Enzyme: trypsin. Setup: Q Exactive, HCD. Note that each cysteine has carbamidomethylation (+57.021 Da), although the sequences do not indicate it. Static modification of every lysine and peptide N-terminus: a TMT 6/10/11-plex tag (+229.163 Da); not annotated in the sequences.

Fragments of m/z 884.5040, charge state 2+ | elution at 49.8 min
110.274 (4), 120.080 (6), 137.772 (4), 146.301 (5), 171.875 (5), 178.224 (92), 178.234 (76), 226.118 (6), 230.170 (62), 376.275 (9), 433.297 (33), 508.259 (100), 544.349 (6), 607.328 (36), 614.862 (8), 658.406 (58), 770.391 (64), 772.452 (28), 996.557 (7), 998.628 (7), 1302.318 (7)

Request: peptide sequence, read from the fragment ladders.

With m/z 884.5040 and charge 2+, the precursor has a neutral mass of 1766.993 Da.

y series (read from the C-terminus; start 19.018, water plus a proton):
y1 376.275: +357.257 = K(+229.16)
y2 433.297: +57.022 = G
y4 658.406: +225.109 = a gap, perhaps P + Q
y5 772.452: +114.046 = N
y7 998.628: +226.176 = perhaps L/I + L/I
MH+ - last y ion: 769.37 = unidentified residues

b series, N-terminal residue first, counted from a proton (1.007):
b2 508.259: +507.252 = a gap, perhaps D + Y, or M + M(+15.99), after taking off the terminal +229.16
b3 607.328: +99.069 = V
b4 770.391: +163.063 = Y
b6 996.557: +226.166 = perhaps L/I + L/I

Sequence with mass gaps: [507.252]VY[226.166]N[225.109]GK.

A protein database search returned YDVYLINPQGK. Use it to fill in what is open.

[TMT6plex]-YD accounts for the 507.252 gap (calc. 507.253).
LI accounts for the 226.166 gap (calc. 226.168).
PQ accounts for the 225.109 gap (calc. 225.111).
Whole peptide: calculated 1766.997 Da, measured 1766.993.

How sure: 0.99
Annotated peaks: y(1)+ 376.275, y(2)+ 433.297, y(4)+ 658.406, y(5)+ 772.452, y(7)+ 998.628, b(2)+ 508.259, b(3)+ 607.328, b(4)+ 770.391, b(6)+ 996.557, int. PQ 226.118, whole tag 230.170